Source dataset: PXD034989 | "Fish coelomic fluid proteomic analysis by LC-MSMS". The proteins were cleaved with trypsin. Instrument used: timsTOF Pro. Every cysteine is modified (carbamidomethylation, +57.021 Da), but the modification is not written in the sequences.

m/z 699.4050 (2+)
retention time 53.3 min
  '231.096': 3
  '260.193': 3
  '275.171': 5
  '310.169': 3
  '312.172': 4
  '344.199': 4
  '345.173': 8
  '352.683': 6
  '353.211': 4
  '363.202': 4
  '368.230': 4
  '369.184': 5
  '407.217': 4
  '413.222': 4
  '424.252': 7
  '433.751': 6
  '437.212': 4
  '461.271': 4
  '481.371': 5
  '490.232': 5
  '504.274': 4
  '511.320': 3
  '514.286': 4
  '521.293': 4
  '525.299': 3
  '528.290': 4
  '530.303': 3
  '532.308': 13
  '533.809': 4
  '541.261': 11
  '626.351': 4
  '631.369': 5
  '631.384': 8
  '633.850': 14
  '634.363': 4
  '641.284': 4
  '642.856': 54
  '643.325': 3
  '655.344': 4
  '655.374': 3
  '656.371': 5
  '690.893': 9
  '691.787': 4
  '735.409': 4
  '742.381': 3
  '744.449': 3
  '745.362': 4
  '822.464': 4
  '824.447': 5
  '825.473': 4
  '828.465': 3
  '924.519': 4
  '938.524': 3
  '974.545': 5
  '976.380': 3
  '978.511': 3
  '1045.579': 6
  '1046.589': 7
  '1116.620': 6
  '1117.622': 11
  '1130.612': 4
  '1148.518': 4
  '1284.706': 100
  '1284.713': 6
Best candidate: IPAAATELVAVQSK 0.99
Modified residues: none | Formula: C62H108N16O20 | Intensity explained: 37% | Bonds covered: 9 of 13 | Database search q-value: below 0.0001 | From protein: Granulin b (grnb, A0A8C9X789) | Protein positions: 328-341 | Precursor neutral mass: 1396.795 Da | Stretches of unproven order: P2-A3, V11-K14
Matched peaks: y4 = 461.271, y5 = 532.308, y6 = 631.384, y7 = 744.449, y9 = 974.545, y10 = 1045.579, y11 = 1116.620, y13 = 1284.713, y13++ = 642.856, b4 = 353.211, b5 = 424.252, b6 = 525.299, y3-NH3 = 345.173, y10-H2O++ = 514.286, y13-H2O++ = 633.850, precursor-NH3++ = 690.893, PAAATE internal = 541.261, y10 isotope = 1046.589